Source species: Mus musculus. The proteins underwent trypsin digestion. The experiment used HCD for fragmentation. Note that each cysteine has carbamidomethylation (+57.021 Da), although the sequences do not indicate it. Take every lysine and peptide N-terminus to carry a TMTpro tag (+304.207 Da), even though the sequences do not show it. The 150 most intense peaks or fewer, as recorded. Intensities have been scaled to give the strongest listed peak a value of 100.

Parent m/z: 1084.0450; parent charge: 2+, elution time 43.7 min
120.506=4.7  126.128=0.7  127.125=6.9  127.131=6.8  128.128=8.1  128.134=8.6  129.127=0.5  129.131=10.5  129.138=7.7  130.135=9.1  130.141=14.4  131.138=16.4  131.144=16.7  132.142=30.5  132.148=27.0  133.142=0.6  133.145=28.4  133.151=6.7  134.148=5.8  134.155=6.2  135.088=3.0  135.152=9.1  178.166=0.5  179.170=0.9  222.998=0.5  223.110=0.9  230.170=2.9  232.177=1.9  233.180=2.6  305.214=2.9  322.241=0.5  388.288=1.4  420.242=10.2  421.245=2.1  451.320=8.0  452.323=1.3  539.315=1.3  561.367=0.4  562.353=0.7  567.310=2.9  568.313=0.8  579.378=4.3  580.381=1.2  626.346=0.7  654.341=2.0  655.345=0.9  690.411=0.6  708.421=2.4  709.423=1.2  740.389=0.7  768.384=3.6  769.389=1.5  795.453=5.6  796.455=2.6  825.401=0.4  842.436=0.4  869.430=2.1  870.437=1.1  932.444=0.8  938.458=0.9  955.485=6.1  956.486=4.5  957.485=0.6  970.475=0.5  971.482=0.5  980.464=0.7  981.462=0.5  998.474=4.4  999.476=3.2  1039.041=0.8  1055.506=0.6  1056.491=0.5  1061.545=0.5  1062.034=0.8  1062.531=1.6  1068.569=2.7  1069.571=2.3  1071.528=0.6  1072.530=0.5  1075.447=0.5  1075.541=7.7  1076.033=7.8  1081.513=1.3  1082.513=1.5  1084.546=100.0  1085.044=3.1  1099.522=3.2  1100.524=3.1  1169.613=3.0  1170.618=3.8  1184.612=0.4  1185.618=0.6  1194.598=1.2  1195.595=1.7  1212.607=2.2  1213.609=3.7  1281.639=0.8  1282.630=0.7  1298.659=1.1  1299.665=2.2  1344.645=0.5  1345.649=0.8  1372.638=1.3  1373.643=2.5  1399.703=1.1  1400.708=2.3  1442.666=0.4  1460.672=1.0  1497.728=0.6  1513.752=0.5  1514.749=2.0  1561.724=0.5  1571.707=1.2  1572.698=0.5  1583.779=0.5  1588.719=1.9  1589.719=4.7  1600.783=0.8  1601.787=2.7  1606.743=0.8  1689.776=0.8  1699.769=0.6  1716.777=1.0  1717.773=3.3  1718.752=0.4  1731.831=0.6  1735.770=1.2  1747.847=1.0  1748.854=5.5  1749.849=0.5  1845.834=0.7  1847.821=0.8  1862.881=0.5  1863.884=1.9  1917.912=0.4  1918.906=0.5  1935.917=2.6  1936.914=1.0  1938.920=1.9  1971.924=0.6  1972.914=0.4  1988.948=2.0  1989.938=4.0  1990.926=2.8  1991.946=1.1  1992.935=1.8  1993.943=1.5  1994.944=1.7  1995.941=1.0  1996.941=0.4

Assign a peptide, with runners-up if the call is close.
- DFSNTETLCSEQK (prob. 0.99)

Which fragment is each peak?
126.128 reporter ion; 127.125 reporter ion; 127.131 reporter ion; 128.128 reporter ion; 128.134 reporter ion; 129.127 reporter ion; 129.131 reporter ion; 129.138 reporter ion; 130.135 reporter ion; 130.141 reporter ion; 131.138 reporter ion; 131.144 reporter ion; 132.142 reporter ion; 132.148 reporter ion; 133.142 reporter ion; 133.145 reporter ion; 133.151 reporter ion; 134.148 reporter ion; 134.155 reporter ion; 135.152 reporter ion; 305.214 whole tag; 420.242 b1; 421.245 b1+i; 451.320 y1; 452.323 y1+i; 539.315 a2; 561.367 y2-H2O; 562.353 y2-NH3; 567.310 b2; 568.313 b2+i; 579.378 y2; 580.381 y2+i; 626.346 a3; 654.341 b3; 655.345 b3+i; 690.411 y3-H2O; 708.421 y3; 709.423 y3+i; 740.389 a4; 768.384 b4; 769.389 b4+i; 795.453 y4; 796.455 y4+i; 869.430 b5; 870.437 b5+i; 938.458 y5-NH3; 955.485 y5; 956.486 y5+i; 957.485 y5+2i; 970.475 a6; 971.482 a6+i; 980.464 b6-H2O; 981.462 b6-H2O+i; 998.474 b6; 999.476 b6+i; 1068.569 y6; 1069.571 y6+i; 1071.528 a7; 1072.530 a7+i; 1075.541 parent-NH3(2+); 1081.513 b7-H2O; 1082.513 b7-H2O+i; 1099.522 b7; 1100.524 b7+i; 1169.613 y7; 1170.618 y7+i; 1184.612 a8; 1185.618 a8+i; 1194.598 b8-H2O; 1195.595 b8-H2O+i; 1212.607 b8; 1281.639 y8-NH3; 1298.659 y8; 1344.645 a9; 1345.649 a9+i; 1372.638 b9; 1399.703 y9; 1513.752 y10; 1588.719 b11; 1600.783 y11; 1716.777 b12; 1747.847 y12

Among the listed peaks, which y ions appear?
y1, y2, y3, y4, y5, y6, y7, y8, y9, y10, y11 and y12.

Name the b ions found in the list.
b1, b2, b3, b4, b5, b6, b7, b8, b9, b11 and b12.